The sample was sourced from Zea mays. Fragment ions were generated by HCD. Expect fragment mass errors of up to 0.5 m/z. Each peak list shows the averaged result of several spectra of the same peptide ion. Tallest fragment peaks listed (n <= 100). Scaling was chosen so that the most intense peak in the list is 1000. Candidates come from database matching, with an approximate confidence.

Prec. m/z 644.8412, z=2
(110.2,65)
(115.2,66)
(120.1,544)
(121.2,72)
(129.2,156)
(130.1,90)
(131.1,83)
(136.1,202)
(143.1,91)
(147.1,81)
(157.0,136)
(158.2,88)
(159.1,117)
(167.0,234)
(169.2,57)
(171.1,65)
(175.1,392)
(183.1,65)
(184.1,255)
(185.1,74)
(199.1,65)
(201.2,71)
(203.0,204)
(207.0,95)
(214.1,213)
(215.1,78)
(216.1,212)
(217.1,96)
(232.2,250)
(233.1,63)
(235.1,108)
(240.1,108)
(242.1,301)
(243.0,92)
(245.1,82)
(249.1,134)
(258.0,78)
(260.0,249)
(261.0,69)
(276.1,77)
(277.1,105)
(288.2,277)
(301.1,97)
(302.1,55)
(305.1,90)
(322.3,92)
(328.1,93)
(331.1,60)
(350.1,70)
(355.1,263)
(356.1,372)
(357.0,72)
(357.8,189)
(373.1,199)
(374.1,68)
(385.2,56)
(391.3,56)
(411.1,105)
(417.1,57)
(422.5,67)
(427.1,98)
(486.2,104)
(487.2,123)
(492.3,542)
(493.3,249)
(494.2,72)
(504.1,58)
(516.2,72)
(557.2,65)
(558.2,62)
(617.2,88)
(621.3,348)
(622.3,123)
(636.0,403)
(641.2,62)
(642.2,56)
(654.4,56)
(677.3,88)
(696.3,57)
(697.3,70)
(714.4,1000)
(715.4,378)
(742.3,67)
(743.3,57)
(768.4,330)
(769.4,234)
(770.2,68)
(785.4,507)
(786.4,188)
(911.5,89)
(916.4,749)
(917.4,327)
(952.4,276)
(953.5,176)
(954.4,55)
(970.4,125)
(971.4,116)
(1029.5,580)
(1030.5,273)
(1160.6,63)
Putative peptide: QMIMAPTVELR [near certain]
Formula: C55H97N15O16S2
Calculated monoisotopic mass: 1287.6679 Da
Intensity explained: 50%
Bond coverage: 10 of 10
Peak assignments:
157.0 y(1)-H2O
175.1 y(1)
232.2 a(2)
242.1 b(2)-H2O
260.0 b(2)
288.2 y(2)
355.1 b(3)-H2O
356.1 b(3)-NH3
357.0 b(3)-NH3 13C
357.8 y(6)++
373.1 b(3)
374.1 b(3) 13C
417.1 y(3)
486.2 b(4)-H2O
487.2 b(4)-NH3
504.1 b(4)
516.2 y(4)
557.2 b(5)-H2O
617.2 y(5)
636.0 precursor-H2O++
654.4 b(6)-H2O
696.3 y(6)-H2O
697.3 y(6)-NH3
714.4 y(6)
715.4 y(6) 13C
768.4 y(7)-NH3
785.4 y(7)
786.4 y(7) 13C
916.4 y(8)
917.4 y(8) 13C
1029.5 y(9)
1030.5 y(9) 13C
1160.6 y(10)